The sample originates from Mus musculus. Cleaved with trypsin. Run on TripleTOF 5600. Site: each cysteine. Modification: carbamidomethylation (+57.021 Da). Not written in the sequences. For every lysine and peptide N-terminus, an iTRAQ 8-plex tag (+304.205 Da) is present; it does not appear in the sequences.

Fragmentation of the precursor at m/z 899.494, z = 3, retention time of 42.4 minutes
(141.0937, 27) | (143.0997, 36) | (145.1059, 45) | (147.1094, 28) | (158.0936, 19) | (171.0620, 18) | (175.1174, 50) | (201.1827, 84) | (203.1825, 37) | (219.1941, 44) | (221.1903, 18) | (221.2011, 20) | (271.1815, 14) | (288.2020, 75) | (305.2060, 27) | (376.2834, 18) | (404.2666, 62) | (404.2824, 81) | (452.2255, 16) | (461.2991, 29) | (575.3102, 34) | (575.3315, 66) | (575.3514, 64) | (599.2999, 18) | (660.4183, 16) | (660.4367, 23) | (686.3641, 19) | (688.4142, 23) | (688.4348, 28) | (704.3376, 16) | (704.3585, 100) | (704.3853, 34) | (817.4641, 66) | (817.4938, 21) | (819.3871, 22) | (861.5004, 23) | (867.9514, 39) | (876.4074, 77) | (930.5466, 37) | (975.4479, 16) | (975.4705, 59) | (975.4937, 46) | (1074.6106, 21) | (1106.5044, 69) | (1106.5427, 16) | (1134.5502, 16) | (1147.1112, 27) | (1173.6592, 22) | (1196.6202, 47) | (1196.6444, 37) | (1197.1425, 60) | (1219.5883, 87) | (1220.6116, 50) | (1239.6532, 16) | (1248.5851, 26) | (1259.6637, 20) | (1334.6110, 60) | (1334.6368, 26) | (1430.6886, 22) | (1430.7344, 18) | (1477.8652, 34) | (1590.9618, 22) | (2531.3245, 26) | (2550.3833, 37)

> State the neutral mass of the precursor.
A neutral mass of 2695.460 Da follows from (m/z − 1.00728) × 3.

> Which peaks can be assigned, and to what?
[(158.0936, "y1-NH3"), (175.1174, "y1"), (271.1815, "y2-NH3"), (288.2020, "y2"), (376.2834, "a1"), (404.2824, "b1"), (461.2991, "b2"), (575.3102, "y5"), (575.3514, "b3"), (660.4367, "a4"), (688.4348, "b4"), (704.3585, "y6"), (817.4641, "b5"), (819.3871, "y7"), (861.5004, "b10++"), (876.4074, "y8"), (930.5466, "b6"), (975.4705, "y9"), (1106.5044, "y10"), (1147.1112, "y18++"), (1196.6202, "b17-NH3++"), (1219.5883, "y11"), (1334.6368, "y12"), (1477.8652, "b8"), (1590.9618, "b9")]

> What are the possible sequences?
1) VGNIEIKDLMVGDEASELR (99%)

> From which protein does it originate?
Actin-related protein 2 (Actr2, P61161), residues 47 to 65; it is shared, with other genes numbering 1.

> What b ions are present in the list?
b1, b2, b3, b4, b5, b6, b8, b9 and b10.

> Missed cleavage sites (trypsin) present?
n = 1; after K7.